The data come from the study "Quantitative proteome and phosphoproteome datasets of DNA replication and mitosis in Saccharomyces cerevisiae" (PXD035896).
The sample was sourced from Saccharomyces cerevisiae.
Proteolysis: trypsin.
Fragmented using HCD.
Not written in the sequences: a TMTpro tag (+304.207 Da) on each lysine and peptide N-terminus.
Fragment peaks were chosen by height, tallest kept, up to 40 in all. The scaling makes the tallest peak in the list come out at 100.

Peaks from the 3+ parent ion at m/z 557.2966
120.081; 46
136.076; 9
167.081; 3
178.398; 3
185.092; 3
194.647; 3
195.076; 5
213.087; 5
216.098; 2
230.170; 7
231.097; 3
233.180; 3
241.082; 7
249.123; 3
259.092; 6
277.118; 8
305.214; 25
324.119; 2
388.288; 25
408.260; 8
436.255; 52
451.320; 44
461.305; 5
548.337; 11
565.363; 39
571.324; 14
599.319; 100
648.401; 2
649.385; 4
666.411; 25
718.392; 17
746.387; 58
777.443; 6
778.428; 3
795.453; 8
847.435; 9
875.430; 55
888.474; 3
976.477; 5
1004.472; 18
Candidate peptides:
- MYFEETNK: 99%
Mods: only the fixed ones | Molecular formula: C63[13C]14H118N12[15N]4O22S | Intensity explained: 90% | Bonds covered: 7 of 7 | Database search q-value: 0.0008 | Protein match: 1,3-beta-glucanosyltransferase GAS1 (GAS1, P22146) | Neutral mass: 1668.868 Da
Ions assigned: Imm-F 120.08 | Imm-Y 136.08 | int(ET-18) 213.09 | int(TN) 216.10 | int(ET) 231.10 | int(EE-18) 241.08 | int(FE-28) 249.12 | int(EE) 259.09 | int(FE) 277.12 | whole tag 305.21 | a1 408.26 | b1 436.26 | y1 451.32 | y2-17 548.34 | y2 565.36 | a2 571.32 | b2 599.32 | y3-18 648.40 | y3-17 649.39 | y3 666.41 | a3 718.39 | b3 746.39 | y4-18 777.44 | y4-17 778.43 | y4 795.45 | a4 847.44 | b4 875.43 | a5 976.48 | b5 1004.47